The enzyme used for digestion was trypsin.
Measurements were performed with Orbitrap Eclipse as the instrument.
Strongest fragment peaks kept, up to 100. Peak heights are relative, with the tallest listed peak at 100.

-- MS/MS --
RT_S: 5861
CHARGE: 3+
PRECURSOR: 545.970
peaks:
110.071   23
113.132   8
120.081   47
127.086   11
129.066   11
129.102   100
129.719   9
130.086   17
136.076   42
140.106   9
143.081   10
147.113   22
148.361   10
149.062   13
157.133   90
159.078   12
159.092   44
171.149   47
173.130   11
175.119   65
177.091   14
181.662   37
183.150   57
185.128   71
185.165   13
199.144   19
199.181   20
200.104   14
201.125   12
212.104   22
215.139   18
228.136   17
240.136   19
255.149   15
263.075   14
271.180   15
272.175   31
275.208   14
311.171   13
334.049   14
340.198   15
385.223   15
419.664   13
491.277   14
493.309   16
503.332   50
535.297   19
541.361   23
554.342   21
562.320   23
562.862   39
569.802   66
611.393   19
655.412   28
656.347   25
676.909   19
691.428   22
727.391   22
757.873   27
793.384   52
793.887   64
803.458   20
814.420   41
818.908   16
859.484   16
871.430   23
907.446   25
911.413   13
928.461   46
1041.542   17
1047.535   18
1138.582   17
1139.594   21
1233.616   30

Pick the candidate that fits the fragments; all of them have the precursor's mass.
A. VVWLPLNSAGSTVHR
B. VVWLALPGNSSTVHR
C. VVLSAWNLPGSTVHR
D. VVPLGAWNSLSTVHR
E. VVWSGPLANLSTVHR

A
Count the b and y ions that match: 9 for A, 5 for B, 3 for C, 2 for D and 3 for E.

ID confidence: 0.99
Fragment annotation: {"110.07": "imm(H)", "159.09": "imm(W)", "171.15": "a2", "175.12": "y1", "199.14": "b2", "385.22": "b3", "569.80": "y11++", "656.35": "y6", "727.39": "y7", "814.42": "y8", "928.46": "y9", "1041.54": "y10"}